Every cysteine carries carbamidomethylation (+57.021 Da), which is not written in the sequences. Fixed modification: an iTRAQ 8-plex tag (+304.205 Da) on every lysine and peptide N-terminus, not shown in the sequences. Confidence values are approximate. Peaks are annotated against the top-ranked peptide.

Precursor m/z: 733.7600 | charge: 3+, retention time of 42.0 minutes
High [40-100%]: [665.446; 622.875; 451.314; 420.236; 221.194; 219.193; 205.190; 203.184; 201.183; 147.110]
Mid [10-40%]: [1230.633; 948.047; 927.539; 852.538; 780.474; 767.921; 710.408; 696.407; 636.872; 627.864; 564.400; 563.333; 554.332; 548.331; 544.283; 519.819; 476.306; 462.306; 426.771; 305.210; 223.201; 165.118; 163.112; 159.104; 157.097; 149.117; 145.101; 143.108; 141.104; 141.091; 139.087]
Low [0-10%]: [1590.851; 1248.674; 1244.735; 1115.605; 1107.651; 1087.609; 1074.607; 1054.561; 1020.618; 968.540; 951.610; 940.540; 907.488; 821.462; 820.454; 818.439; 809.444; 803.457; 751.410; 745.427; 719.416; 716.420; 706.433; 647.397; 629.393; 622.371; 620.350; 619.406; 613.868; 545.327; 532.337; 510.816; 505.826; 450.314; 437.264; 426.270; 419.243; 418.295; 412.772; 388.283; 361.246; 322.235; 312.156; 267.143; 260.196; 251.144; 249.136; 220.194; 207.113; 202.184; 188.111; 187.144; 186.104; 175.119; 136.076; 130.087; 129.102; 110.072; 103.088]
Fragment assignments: [(451.314, "y1"), (564.400, "y2"), (665.446, "y3"), (780.474, "y4"), (927.539, "y5"), (1074.607, "y6"), (1248.674, "y8"), (420.236, "b1"), (852.538, "b2"), (426.771, "b2^2+"), (951.610, "b3"), (476.306, "b3^2+"), (519.819, "b4^2+"), (563.333, "b5^2+"), (636.872, "b6^2+"), (710.408, "b7^2+"), (767.921, "b8^2+"), (818.439, "b9^2+"), (1020.618, "b4-H2O"), (510.816, "b4-H2O^2+"), (1107.651, "b5-H2O"), (554.332, "b5-H2O^2+"), (627.864, "b6-H2O^2+"), (809.444, "b9-H2O^2+"), (619.406, "internal KVS"), (706.433, "internal KVSS"), (305.210, "tag ion")]
Call: DKVSSFFN(deam)TLK [99%]
Theoretical neutral mass: 2198.2715 Da; Error: -6.1 ppm; Observed mass: 2198.258 Da

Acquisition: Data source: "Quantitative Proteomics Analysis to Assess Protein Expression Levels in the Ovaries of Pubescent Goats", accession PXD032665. Material from Capra hircus was analysed. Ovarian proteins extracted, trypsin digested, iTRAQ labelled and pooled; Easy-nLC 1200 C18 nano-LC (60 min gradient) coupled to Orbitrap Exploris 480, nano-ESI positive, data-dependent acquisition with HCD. The digesting enzyme was trypsin.